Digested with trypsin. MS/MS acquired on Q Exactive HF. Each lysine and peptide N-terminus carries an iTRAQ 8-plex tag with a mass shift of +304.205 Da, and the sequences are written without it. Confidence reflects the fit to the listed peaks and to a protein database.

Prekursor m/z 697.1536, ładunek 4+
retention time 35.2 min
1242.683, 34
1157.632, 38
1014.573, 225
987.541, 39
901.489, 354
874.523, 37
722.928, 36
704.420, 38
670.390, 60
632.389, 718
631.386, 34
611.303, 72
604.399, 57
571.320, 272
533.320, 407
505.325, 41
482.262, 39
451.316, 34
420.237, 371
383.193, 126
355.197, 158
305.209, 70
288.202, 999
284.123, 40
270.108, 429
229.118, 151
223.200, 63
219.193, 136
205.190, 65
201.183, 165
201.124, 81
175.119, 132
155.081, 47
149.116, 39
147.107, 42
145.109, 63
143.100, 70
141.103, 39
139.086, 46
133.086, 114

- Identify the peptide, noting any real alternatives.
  {"DIVPGDIVEVAVGDKVPADIR": "very high"}

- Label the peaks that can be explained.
  155.081 (internal-PG), 175.119 (y1), 201.124 (internal-DI-CO), 229.118 (internal-DI), 270.108 (internal-PGD), 284.123 (internal-PAD), 288.202 (y2), 305.209 (tag ion), 383.193 (internal-PGDI), 420.237 (b1), 482.262 (internal-PGDIV), 505.325 (a2), 533.320 (b2), 571.320 (y5), 604.399 (a3), 611.303 (internal-PGDIVE), 632.389 (b3), 670.390 (y6), 704.420 (internal-VGDK), 722.928 (y11++), 901.489 (b6), 1014.573 (b7), 1242.683 (b9)

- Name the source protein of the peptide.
  Calcium-transporting ATPase (A0A3Q1H760), residues 144 to 164; number of other genes with the same peptide: 3.

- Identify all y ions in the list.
  y1, y2, y5, y6 and y11.

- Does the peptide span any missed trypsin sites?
  Yes: after K15 (1 in all).

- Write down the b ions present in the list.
  b1, b2, b3, b6, b7 and b9.